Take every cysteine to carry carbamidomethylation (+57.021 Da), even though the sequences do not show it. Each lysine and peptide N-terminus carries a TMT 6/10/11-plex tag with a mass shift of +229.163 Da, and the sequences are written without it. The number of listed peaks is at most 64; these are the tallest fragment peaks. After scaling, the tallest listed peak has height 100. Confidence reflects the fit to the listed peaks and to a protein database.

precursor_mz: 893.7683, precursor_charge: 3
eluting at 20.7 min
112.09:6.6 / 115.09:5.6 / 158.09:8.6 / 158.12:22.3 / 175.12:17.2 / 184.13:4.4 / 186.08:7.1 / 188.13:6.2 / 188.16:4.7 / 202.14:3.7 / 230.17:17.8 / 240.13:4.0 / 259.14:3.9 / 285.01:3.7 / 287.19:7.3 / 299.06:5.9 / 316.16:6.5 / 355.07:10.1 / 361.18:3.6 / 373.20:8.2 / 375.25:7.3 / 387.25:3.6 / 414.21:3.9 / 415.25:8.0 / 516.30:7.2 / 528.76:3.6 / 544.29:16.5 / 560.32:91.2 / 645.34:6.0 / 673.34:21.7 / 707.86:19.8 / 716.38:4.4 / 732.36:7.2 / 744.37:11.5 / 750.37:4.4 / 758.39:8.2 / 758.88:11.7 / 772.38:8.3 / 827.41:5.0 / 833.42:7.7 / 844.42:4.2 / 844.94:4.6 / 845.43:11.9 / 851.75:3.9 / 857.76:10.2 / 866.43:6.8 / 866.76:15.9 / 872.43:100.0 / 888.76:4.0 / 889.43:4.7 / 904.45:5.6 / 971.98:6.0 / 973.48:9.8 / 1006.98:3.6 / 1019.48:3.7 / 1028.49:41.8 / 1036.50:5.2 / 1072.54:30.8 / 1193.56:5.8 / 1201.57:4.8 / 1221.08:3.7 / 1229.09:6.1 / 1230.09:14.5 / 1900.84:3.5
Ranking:
#1 GQEEATQTTM(+15.99)REPAATGDVQGTR: 99%
PTMs: oxidation on M10 | Chemical formula: C104[13C]4H180N33[15N]O43S | Explained intensity: 59% | Cleavages seen: 14 of 22 | Order not fixed by the main ion series: T8-R11, P13-A14, G17-D18, V19-T22
Fragment ions:
112.09:6.6 = immonium R-NH3 / 115.09:5.6 = ? / 158.09:8.6 = y1-NH3 / 158.12:22.3 = ? / 175.12:17.2 = y1 / 184.13:4.4 = ? / 186.08:7.1 = ? / 188.13:6.2 = ? / 188.16:4.7 = ? / 202.14:3.7 = ? / 230.17:17.8 = intact tag / 240.13:4.0 = int(PAA) / 259.14:3.9 = y2-NH3 / 285.01:3.7 = ? / 287.19:7.3 = b1 / 299.06:5.9 = ? / 316.16:6.5 = y3-NH3 / 355.07:10.1 = ? / 361.18:3.6 = ? / 373.20:8.2 = ? / 375.25:7.3 = ? / 387.25:3.6 = a2 / 414.21:3.9 = ? / 415.25:8.0 = b2 / 516.30:7.2 = a3 / 528.76:3.6 = ? / 544.29:16.5 = b3 / 560.32:91.2 = y5 / 645.34:6.0 = a4 / 673.34:21.7 = b4 / 707.86:19.8 = ? / 716.38:4.4 = a5 / 732.36:7.2 = y7 / 744.37:11.5 = b5 / 750.37:4.4 = ? / 758.39:8.2 = ? / 758.88:11.7 = ? / 772.38:8.3 = ? / 827.41:5.0 = b6-H2O / 833.42:7.7 = y8 / 844.42:4.2 = ? / 844.94:4.6 = ? / 845.43:11.9 = b6 / 851.75:3.9 = ? / 857.76:10.2 = ? / 866.43:6.8 = ? / 866.76:15.9 = ? / 872.43:100.0 = p-CH4SO^3 / 888.76:4.0 = ? / 889.43:4.7 = ? / 904.45:5.6 = y9 / 971.98:6.0 = ? / 973.48:9.8 = b7 / 1006.98:3.6 = ? / 1019.48:3.7 = ? / 1028.49:41.8 = ? / 1036.50:5.2 = ? / 1072.54:30.8 = y11 / 1193.56:5.8 = b21-H2O^2 / 1201.57:4.8 = y12 / 1221.08:3.7 = ? / 1229.09:6.1 = ? / 1230.09:14.5 = ? / 1900.84:3.5 = ?

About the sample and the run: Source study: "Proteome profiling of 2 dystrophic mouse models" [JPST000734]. Biological source: Mus musculus. Experimental condition: strain: C57BL/6 background; material: tibialis anterior muscle; health: mixed: healthy and Duchenne muscular dystrophy models; time: 16 weeks of age; multiplexed genotypes: wild type, mdx, mdx52 (3 mice each); fraction: IEF fraction 38. Digested with trypsin. Instrument = Q Exactive; fragmentation = HCD.